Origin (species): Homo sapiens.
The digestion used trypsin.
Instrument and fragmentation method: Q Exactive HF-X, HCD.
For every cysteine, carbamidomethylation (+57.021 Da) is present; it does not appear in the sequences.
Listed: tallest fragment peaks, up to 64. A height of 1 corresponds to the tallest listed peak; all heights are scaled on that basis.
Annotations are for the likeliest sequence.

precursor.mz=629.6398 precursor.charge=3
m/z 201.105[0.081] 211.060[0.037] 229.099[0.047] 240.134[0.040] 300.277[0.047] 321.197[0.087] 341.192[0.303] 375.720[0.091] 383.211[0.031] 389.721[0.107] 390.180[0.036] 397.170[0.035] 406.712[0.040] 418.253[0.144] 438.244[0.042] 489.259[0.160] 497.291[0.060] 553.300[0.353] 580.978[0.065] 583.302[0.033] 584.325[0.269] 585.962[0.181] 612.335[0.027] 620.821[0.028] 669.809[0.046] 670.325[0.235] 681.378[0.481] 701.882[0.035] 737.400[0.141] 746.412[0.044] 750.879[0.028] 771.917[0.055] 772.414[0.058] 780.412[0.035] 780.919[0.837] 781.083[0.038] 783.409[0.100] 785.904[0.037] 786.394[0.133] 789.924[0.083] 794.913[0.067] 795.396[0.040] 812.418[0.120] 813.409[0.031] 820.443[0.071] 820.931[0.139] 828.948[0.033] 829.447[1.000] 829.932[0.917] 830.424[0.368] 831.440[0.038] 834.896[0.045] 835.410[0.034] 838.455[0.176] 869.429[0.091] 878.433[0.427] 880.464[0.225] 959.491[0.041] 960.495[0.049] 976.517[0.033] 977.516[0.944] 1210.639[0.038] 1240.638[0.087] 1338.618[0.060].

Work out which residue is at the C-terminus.
It is arginine (R).

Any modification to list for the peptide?
Yes, the peptide bears a heavy SILAC label on R5, phosphorylation on S8 and a heavy SILAC label on R16.

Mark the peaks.
  583.30 y4
  670.33 y5
  783.41 y6
  880.46 y7
  977.52 y8
  489.26 y8^2
  1338.62 y11
  669.81 y11^2
  750.88 y12^2
  786.39 y13^2
  878.43 y15^2
  585.96 y15^3
  229.10 b2
  959.49 y8-H2O
  960.50 y8-NH3
  1240.64 y11-H3PO4
  620.82 y11-H3PO4^2
  701.88 y12-H3PO4^2
  737.40 y13-H3PO4^2
  780.92 y14-H3PO4^2
  829.45 y15-H3PO4^2
  869.43 y15-H2O^2
  812.42 b8-H3PO4
  406.71 b8-H3PO4^2
  201.11 a2
  321.20 internal SAR[Label:13C(6)]
  418.25 internal PSAR[Label:13C(6)]

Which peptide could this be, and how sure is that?
MPSAR[Label:13C(6)]PPS[Phospho]PPLSSWER[Label:13C(6)]
Probability: 99%